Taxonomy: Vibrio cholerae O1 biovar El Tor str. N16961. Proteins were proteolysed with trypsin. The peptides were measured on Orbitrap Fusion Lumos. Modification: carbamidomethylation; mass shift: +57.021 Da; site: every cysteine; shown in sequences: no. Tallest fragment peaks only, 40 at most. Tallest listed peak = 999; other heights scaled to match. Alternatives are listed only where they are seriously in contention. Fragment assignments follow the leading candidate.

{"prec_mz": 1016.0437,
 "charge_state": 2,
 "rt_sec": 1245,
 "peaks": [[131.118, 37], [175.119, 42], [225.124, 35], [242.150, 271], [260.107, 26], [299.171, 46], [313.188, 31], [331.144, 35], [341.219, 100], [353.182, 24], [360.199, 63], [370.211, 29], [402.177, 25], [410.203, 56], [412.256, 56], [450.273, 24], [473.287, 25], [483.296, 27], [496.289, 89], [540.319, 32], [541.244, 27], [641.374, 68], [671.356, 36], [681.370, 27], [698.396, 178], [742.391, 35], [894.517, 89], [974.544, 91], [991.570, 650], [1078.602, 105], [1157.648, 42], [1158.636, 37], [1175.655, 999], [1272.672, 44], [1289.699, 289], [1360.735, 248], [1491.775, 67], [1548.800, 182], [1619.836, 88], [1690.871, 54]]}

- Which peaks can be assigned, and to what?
  175.119: y1, 360.199: y3, 473.287: y4, 641.374: y6, 698.396: y7, 894.517: y9, 991.570: y10, 496.289: y10(2+), 1078.602: y11, 1175.655: y12, 1289.699: y13, 1360.735: y14, 1491.775: y15, 1548.800: y16, 1619.836: y17, 1690.871: y18, 242.150: b2, 341.219: b3, 412.256: b4, 483.296: b5, 540.319: b6, 671.356: b7, 742.391: b8, 681.370: y7-NH3, 974.544: y10-NH3, 1157.648: y12-H2O, 1158.636: y12-NH3, 1272.672: y13-NH3, 225.124: b2-NH3, 260.107: int. AGM, 299.171: int. QVA, 331.144: int. AAGM, 370.211: int. QVAA

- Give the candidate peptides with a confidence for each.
  LQVAAGMANPSPPVGPALGQR, almost certain, 99%

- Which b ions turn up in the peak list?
  b2, b3, b4, b5, b6, b7 and b8.

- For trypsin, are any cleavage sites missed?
  No.

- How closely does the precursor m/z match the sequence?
  Calculation gives m/z 1016.0438, hence an error of -0.1 ppm.